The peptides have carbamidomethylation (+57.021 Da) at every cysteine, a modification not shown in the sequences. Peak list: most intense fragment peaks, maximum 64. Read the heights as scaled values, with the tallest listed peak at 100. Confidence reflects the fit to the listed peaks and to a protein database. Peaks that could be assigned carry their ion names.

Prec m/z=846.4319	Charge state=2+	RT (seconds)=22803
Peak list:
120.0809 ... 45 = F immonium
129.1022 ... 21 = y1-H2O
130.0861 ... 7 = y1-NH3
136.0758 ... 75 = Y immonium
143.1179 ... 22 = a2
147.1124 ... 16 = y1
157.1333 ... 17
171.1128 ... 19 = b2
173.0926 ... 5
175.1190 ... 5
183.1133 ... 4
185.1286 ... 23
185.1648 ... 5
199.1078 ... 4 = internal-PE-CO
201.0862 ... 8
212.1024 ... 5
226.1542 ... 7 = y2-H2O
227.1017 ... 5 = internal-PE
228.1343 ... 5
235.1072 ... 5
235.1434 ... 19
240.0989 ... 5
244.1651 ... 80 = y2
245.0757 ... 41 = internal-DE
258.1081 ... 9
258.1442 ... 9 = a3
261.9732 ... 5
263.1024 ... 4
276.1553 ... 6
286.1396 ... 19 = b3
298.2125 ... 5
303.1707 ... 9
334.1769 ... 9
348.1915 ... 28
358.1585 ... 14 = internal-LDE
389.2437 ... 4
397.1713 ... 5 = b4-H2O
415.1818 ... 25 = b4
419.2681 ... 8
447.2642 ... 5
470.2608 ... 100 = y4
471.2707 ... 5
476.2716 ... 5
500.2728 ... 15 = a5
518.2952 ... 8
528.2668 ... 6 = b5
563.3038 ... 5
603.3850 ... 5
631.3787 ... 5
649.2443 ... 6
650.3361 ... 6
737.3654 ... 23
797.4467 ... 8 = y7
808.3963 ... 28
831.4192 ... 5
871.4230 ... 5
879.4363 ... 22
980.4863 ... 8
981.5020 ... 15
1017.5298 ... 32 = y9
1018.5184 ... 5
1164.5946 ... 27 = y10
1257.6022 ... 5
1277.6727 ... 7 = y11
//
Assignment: GLDELFGYDLVPEPK
Confidence: secure
Mods: none; Molecular formula: C79H118N16O25; Calculated monoisotopic mass: 1690.8454 Da; Error: +2.3 ppm; Protein match: Cytochrome c oxidase subunit 5A, mitochondrial (TRIADDRAFT_22356, B3RT21); Observed mass: 1690.849 Da; Order not fixed by the main ion series: G1-L2, G7-Y8, D9-V11, P12-E13

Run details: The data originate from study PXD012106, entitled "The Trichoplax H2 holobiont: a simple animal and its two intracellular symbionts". In terms of species, the sample is from Trichoplax sp. H2. Sample details: material: whole animals. Proteins were cut into peptides with trypsin. The instrument in this experiment was Q Exactive; ions were fragmented by HCD.